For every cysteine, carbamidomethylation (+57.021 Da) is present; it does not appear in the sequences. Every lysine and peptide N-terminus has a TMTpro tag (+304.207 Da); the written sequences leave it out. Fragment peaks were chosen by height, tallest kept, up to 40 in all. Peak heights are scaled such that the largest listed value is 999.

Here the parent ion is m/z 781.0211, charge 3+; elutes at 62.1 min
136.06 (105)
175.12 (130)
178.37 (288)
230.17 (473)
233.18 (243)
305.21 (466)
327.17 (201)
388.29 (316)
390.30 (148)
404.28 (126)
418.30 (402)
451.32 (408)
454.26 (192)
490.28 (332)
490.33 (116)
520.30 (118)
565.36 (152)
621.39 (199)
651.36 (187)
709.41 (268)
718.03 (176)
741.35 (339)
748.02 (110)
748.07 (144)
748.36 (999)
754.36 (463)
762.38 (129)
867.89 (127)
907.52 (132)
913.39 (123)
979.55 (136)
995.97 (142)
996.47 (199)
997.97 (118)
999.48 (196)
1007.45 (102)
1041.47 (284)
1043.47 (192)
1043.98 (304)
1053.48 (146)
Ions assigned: y(1) +R = 175.12; y(6) = 979.55; y(6)++ = 490.28; y(10)++ = 741.35; b(1) +I = 418.30; y(13)-H3PO4++ = 913.39; b(4)-H3PO4 = 762.38; a(1) = 390.30; precursor-H3PO4+++ = 748.36; whole tag = 305.21
Proposed peptides:
- ICS[Phospho]DEEEDEEKGGR (90%)
Mods: phosphorylation on S3 | Calculated mass: 2340.0438 Da | Precursor error: -1.0 ppm | Explained intensity: 34% | Backbone bonds with an ion: 4 of 13 | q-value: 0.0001 | Taxon: Mus musculus | Neutral mass: 2340.041 Da | Order not shown by the fragments: C2-D4, E5-D8, E9-G13

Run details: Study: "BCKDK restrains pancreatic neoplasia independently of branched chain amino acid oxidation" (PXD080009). The sample under study is from Mus musculus. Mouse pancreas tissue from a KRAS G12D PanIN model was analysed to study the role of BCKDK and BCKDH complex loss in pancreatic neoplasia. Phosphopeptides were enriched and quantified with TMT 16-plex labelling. Cleavage enzyme: trypsin. Mass spectrometer: Orbitrap Fusion Lumos. Fragmentation method: HCD.